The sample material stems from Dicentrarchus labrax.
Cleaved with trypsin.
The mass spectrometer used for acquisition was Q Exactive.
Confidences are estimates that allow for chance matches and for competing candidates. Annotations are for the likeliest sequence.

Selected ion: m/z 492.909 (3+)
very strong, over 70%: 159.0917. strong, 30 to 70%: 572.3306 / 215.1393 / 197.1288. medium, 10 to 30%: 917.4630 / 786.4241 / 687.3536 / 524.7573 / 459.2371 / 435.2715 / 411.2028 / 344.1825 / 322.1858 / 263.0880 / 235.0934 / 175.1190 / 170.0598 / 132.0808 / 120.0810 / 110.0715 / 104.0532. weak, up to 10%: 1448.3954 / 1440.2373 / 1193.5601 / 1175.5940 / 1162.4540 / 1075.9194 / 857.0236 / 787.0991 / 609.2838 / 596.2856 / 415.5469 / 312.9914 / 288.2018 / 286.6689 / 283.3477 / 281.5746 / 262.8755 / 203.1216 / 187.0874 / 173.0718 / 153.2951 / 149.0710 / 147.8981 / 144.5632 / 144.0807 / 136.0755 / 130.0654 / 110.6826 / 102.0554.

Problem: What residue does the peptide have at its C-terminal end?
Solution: Arginine, symbol R.

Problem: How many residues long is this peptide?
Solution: Length: 11 residues.

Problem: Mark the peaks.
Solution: 102.0554 [a1], 104.0532 [imm. M], 110.0715 [imm. H], 120.0810 [imm. F], 159.0917 [imm. W], 175.1190 [y1], 215.1393 [a2], 235.0934 [internal-MM-CO], 263.0880 [internal-MM], 286.6689 [y4++], 322.1858 [y2], 344.1825 [y5++], 411.2028 [b3-H2O], 435.2715 [y3], 459.2371 [y7++], 524.7573 [y8++], 572.3306 [y4], 609.2838 [y9-NH3++], 687.3536 [y5], 786.4241 [y6], 917.4630 [y7]

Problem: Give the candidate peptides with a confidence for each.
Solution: ELWMMVDHLFR
Posterior probability: 0.99

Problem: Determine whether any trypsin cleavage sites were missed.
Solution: No missed sites.

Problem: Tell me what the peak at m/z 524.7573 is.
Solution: m/z 524.7573, ion y8++, the last 8 residues (MMVDHLFR), charge 2+.

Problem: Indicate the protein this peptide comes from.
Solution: phosphoinositide 5-phosphatase (A0A8C4F5I7), residues 704 to 714 (other genes whose proteins hold it: 7).